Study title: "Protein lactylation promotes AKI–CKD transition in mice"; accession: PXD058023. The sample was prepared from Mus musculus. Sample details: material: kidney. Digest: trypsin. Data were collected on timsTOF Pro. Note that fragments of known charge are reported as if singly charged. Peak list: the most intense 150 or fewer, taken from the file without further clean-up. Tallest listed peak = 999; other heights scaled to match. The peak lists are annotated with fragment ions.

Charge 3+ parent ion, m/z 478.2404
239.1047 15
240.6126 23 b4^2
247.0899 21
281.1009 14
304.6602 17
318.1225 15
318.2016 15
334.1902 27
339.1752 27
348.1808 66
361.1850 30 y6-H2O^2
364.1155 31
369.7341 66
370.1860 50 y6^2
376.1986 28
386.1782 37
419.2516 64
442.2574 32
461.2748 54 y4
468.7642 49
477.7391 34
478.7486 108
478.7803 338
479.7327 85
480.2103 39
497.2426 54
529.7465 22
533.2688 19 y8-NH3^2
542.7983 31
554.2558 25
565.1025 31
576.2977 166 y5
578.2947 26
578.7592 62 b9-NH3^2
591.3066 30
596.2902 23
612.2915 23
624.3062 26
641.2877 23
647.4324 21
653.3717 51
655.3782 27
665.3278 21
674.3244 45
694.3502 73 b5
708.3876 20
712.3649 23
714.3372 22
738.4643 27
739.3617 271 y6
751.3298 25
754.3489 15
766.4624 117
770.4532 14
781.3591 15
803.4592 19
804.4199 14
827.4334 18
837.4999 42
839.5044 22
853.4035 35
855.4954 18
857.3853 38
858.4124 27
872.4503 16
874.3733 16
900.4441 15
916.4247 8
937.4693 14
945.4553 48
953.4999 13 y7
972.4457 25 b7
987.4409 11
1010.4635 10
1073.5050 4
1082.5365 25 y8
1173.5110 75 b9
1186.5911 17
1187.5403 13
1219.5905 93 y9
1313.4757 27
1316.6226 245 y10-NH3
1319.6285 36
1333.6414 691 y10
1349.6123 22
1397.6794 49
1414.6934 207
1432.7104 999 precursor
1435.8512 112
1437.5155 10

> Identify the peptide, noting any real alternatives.
VNHEK(hib)YDNSLK (very likely, 90%)

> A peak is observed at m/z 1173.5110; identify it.
The peak at m/z 1173.5110 is assigned to b9, which represents the first 9 residues (VNHEKYDNS), charge 1+.

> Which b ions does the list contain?
b4, b5, b7 and b9.

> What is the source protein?
Glyceraldehyde-3-phosphate dehydrogenase (Gapdh, P16858), residues 133 to 143; it is shared, with other genes numbering 3.